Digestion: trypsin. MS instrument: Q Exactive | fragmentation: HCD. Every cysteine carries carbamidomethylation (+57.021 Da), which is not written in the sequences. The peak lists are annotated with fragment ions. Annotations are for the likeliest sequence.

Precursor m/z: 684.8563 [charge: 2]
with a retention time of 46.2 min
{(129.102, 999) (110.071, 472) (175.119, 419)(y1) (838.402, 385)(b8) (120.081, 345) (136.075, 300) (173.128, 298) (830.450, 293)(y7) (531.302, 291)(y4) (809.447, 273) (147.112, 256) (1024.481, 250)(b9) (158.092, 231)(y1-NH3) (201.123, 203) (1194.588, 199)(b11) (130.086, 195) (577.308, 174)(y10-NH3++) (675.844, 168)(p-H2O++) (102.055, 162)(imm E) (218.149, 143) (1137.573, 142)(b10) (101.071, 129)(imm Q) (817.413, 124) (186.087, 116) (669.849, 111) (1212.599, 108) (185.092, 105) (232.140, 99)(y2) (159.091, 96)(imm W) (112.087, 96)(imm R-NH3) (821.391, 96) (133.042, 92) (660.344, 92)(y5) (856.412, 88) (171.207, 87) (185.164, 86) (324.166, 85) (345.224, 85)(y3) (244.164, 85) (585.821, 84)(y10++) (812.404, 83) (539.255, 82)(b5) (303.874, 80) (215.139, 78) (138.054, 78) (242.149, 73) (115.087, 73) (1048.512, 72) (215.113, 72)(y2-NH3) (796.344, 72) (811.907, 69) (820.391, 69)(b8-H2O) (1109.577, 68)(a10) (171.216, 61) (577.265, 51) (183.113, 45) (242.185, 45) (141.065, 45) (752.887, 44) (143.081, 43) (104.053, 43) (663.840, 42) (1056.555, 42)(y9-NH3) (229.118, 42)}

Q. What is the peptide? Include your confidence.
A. (pyro)-QSPSRGLEWLGR - confident, 99%

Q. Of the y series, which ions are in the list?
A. y1, y2, y3, y4, y5, y7 and y10.

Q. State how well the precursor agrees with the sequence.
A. The m/z calculates to 684.8546, so the error is +2.5 ppm.

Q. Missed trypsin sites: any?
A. 1; cleavage was missed after R5.

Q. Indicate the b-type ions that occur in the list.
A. b5, b8, b9, b10 and b11.